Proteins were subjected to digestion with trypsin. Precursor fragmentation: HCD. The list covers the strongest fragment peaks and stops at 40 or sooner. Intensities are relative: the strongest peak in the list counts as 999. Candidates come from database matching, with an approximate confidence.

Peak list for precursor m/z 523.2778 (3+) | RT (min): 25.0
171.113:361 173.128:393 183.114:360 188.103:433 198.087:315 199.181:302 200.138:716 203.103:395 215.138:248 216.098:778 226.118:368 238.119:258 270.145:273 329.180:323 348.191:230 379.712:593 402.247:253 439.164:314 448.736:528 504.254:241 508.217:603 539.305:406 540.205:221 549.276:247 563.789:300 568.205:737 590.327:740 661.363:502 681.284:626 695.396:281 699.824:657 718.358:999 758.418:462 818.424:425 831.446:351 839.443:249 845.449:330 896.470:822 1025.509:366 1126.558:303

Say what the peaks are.
a2 188.103, b2-H2O 198.087, b2 216.098, b3 329.180, y3 402.247, y9^2 448.736, y10-H2O^2 504.254, y4 539.305, y11^2 563.789, y6 695.396, y8 839.443, y9 896.470, y10 1025.509, y11 1126.558

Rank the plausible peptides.
NTLITEGGSGVHLNR (0.99)